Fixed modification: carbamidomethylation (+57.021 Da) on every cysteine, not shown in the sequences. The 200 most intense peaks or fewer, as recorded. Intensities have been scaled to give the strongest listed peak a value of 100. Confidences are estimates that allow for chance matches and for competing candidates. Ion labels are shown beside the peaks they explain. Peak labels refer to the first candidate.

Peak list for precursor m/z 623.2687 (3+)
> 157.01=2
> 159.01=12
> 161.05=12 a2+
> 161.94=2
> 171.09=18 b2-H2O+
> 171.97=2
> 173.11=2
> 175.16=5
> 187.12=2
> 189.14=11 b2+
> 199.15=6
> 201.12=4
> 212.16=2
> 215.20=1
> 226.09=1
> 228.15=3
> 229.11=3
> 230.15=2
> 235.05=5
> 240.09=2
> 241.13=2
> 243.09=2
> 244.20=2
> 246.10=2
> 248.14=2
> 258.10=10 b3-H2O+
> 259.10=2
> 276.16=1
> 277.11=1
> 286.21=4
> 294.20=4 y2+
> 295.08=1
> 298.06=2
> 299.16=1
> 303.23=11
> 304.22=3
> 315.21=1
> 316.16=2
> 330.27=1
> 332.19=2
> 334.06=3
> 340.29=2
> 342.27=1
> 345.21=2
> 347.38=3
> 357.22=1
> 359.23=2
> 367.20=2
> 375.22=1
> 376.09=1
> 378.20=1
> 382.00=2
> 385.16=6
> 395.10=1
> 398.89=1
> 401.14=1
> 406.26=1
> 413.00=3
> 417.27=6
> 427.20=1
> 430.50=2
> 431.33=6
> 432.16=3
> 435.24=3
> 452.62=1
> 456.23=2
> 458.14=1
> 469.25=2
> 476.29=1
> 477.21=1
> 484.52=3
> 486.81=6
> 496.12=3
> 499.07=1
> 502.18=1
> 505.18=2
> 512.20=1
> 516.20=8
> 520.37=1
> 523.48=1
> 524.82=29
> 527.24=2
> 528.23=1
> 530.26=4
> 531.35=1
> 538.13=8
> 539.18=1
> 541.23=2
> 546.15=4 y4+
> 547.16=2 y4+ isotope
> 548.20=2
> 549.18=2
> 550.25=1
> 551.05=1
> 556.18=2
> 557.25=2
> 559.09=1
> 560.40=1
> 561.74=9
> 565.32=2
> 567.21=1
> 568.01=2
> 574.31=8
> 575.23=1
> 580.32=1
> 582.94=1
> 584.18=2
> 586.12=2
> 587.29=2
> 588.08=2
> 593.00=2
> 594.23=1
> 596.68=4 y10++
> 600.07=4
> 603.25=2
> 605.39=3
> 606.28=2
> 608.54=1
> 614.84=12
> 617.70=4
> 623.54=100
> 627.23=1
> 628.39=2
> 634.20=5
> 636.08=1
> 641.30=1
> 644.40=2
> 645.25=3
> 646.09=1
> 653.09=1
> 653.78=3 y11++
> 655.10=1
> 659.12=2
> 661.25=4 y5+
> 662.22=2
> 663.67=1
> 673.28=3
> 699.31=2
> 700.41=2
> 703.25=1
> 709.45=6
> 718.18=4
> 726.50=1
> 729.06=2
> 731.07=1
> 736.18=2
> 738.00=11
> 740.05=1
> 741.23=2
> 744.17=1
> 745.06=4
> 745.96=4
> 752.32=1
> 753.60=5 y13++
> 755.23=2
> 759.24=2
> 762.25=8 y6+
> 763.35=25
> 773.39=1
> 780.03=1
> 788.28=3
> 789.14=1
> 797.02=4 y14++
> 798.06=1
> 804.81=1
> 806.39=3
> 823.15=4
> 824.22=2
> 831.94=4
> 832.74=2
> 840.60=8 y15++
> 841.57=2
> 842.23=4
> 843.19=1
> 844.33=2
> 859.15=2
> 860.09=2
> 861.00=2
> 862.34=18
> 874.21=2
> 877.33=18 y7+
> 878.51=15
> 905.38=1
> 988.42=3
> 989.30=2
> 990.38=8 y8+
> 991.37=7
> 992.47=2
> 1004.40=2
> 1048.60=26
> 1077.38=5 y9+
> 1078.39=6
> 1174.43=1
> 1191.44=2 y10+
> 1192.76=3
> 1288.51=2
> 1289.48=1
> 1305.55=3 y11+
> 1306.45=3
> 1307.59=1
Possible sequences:
1. STSSAENNSLDTDDHFK - confident
Theoretical neutral mass: 1866.7868 Da; Precursor error: -1.3 ppm; Explained intensity: 17%; Bond coverage: 12 of 16; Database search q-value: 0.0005; From protein: Microtubule-associated protein 9 (MAP9, Q49MG5); Protein positions: 157-173; Taxon: Homo sapiens; Precursor neutral mass: 1866.784 Da; Order taken from the database: S1-T2, A5-E6, D14-H15, F16-K17

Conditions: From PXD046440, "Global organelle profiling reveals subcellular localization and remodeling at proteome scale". Species listed for the study: Homo sapiens and Human coronavirus OC43. The sample was digested using trypsin. For these measurements the instrument was Orbitrap Fusion Lumos and fragmentation was done by HCD. Fragment tolerance: 0.5 m/z.